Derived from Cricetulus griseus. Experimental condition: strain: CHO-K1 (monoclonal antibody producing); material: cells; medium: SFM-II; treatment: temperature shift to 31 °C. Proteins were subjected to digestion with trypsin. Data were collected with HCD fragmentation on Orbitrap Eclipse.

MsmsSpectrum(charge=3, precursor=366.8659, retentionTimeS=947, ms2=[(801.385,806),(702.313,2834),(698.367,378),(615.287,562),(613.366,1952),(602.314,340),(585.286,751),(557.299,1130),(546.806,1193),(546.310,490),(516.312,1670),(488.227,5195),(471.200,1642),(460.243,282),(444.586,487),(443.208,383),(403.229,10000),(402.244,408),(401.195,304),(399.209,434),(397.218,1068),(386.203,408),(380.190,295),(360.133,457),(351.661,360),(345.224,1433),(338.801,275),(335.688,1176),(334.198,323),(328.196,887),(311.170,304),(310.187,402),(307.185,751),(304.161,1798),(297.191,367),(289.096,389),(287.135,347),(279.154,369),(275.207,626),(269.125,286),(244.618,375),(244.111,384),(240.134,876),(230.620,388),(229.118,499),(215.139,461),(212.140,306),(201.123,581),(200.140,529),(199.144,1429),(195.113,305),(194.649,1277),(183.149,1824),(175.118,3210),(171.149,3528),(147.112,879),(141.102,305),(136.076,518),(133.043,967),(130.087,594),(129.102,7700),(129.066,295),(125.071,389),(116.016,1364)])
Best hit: VVVVSSESHR - confident
Molecular formula: C46H79N15O16
Monoisotopic mass: 1097.5829 Da
Cleavages seen: 6 of 9
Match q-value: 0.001
Order taken from the database: S6-E7, S8-H9
Peaks accounted for: 175.118 [y_1], 399.209 [y_3], 615.287 [y_5], 702.313 [y_6], 351.661 [y_6^2+], 801.385 [y_7], 401.195 [y_7^2+], 199.144 [b_2], 171.149 [a_2]
Apparently also in the isolation window: KAQC[+57.0215]PIVER (3+), giving 200.140 [b_2], 304.161 [y_2], 328.196 [b_3], 403.229 [y_3], 488.227 [b_4], 516.312 [y_4], 613.366 [y_5], 698.367 [b_6]